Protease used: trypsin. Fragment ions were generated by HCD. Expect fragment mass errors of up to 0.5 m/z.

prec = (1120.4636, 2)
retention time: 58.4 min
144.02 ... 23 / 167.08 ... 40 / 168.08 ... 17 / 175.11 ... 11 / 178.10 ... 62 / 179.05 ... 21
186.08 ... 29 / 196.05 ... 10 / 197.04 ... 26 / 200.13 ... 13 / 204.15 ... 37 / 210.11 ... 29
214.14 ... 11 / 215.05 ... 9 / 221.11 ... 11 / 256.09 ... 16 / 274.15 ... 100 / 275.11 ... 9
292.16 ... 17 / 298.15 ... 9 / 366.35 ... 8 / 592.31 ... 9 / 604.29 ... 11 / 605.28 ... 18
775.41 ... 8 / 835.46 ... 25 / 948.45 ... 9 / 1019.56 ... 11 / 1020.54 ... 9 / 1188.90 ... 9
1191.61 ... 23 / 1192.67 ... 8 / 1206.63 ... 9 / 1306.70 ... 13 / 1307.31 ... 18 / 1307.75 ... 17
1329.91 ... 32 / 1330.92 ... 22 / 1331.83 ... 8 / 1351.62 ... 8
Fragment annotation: 175.11 [y1 +R], 604.29 [y5], 835.46 [y7 +AC(cam)], 948.45 [y8 +L], 1019.56 [y9 +A], 1191.61 [y11 +GD], 1351.62 [y12 +C(cam)], 200.13 [b2 +AQ], 1020.54 [y9 isotope], 1192.67 [y11 isotope]
Peptide: AQLTSC(cam)DLC(cam)GDALAC(cam)GPC(cam)DR (prob. 0.90)
Calculated mass: 2238.9126 Da; Precursor mass error: +0.0 ppm; Intensity explained: 16%; Bonds covered: 8 of 19; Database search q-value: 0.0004